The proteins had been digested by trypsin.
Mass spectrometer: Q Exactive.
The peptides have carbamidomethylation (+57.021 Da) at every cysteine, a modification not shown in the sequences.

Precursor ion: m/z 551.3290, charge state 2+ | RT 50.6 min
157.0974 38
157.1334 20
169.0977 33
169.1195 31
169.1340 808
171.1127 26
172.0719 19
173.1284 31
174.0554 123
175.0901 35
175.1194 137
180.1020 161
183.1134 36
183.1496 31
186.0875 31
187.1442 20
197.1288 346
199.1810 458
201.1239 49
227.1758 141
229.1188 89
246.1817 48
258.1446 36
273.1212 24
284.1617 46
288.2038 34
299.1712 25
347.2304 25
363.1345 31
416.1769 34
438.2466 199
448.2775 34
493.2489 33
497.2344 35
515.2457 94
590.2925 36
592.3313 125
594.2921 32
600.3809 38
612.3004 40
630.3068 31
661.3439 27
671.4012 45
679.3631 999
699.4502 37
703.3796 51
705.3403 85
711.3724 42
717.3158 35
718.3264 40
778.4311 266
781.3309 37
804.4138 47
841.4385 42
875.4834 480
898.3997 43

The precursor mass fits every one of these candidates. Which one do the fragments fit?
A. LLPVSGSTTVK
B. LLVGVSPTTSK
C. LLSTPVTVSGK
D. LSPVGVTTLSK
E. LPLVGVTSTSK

LLPVSGSTTVK (A).

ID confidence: very high, 99%
Identified fragments: 169.13 internal PV-CO, 173.13 internal TV-CO, 183.11 internal TV-H2O, 197.13 internal PV, 199.18 a(2), 201.12 internal TV, 227.18 b(2), 246.18 y(2), 284.16 internal PVS, 347.23 y(3), 438.25 y(9)^2, 448.28 y(4), 592.33 y(6), 679.36 y(7), 778.43 y(8), 875.48 y(9)